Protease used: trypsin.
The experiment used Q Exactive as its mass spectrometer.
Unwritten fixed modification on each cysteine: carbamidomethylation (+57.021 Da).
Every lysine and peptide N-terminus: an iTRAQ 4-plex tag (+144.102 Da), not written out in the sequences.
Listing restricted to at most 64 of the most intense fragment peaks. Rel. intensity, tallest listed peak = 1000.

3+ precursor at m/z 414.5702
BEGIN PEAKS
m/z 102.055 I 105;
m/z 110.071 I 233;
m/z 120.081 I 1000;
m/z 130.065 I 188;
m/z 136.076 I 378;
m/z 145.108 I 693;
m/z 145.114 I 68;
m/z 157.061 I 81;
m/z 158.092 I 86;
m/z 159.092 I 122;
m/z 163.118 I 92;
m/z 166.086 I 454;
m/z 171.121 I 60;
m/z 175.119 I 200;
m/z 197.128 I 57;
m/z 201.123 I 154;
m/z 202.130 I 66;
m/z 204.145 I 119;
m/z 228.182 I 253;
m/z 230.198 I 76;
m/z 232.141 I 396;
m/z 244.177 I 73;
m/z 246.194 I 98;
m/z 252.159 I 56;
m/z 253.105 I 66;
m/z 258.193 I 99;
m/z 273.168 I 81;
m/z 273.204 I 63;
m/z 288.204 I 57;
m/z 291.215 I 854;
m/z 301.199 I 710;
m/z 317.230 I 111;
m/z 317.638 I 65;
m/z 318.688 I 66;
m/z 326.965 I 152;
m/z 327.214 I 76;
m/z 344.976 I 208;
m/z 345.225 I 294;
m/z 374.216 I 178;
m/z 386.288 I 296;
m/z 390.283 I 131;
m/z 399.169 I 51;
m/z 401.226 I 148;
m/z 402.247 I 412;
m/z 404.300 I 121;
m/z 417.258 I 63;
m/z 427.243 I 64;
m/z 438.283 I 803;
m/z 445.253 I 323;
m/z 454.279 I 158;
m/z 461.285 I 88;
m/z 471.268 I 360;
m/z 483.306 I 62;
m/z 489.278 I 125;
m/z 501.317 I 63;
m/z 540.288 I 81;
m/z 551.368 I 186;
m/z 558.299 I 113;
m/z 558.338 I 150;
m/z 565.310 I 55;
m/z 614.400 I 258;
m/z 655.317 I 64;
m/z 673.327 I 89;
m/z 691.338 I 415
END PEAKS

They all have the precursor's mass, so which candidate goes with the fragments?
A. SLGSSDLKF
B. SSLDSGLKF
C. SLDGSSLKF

The answer is A. Matched b and y ions by option: 8 for A, 5 for B and 6 for C.

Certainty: 0.99
Annotation:
* 120.08 = imm. F
* 145.11 = cleaved tag
* 166.09 = y1
* 204.15 = a1
* 232.14 = b1
* 317.23 = a2
* 327.21 = b2-H2O
* 345.23 = b2
* 402.25 = b3
* 438.28 = y2
* 461.29 = a4
* 471.27 = b4-H2O
* 489.28 = b4
* 501.32 = internal DLK
* 551.37 = y3
* 558.30 = b5-H2O
* 673.33 = b6-H2O
* 691.34 = b6